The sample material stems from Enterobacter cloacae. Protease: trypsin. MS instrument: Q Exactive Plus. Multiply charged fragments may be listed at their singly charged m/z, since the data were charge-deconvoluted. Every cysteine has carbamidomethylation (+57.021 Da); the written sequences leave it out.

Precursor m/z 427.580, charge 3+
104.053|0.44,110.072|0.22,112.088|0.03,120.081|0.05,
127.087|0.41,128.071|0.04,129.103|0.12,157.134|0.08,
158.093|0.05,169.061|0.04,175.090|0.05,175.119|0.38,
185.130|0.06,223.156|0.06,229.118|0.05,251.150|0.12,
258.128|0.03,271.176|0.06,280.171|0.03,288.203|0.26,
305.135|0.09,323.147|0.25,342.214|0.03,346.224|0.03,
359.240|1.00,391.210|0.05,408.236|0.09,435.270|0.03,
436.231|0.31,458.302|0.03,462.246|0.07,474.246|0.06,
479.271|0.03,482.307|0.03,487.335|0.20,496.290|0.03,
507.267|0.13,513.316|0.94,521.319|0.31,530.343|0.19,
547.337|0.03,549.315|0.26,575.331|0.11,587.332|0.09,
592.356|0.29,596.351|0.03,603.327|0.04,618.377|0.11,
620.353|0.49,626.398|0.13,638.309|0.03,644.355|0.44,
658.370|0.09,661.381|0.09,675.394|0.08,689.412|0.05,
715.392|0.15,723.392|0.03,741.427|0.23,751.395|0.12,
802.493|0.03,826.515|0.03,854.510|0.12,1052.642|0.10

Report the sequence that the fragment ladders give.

With m/z 427.580 and charge 3+, the precursor has a neutral mass of 1279.718 Da.

y fragments, read from the C-terminus, starting with one water and one proton (19.018):
y1 175.119: +156.101 = R
y2 288.203: +113.084 = L/I
y3 359.240: +71.037 = A
y4 530.343: +171.103 = K(+43.01)
y5 661.381: +131.038 = M
Gap from the last y ion to MH+: 619.34 = an unresolved gap

b ions, from the N-terminus, starting at a proton (1.007):
b(n) 323.147: +322.140 = an unresolved gap
b(n) 436.231: +113.084 = L/I
b(n) 549.315: +113.084 = L/I
b(n) 620.353: +71.038 = A
b(n) 751.395: +131.042 = M

So far the sequence reads {322.140}LLAMK[+43.0058]ALR, with masses in place of the unread parts. L = Leu or Ile.

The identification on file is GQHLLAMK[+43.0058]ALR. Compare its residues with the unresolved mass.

322.140 = GQH (calculated 322.139)
Calculated mass 1279.718 Da; observed 1279.718 Da.

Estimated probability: 90%
Peak labels: 175.119 = y1 +R; 288.203 = y2 +L; 359.240 = y3 +A; 530.343 = y4 +K[+43.0058]; 661.381 = y5 +M; 323.147 = b3 +GQH; 436.231 = b4 +L; 549.315 = b5 +L; 620.353 = b6 +A; 751.395 = b7 +M; 271.176 = y2-17; 342.214 = y3-17; 513.316 = y4-17; 644.355 = y5-17; 715.392 = y6-17; 169.061 = b2-17; 305.135 = b3-18; 603.327 = b6-17; 158.093 = a2; 408.236 = a4; 521.319 = a5; 592.356 = a6; 157.134 = internal LA-28; 185.130 = internal LA; 223.156 = internal HL-28; 251.150 = internal HL; 435.270 = internal HLLA; 104.053 = imm M; 110.072 = imm H; 112.088 = imm R-17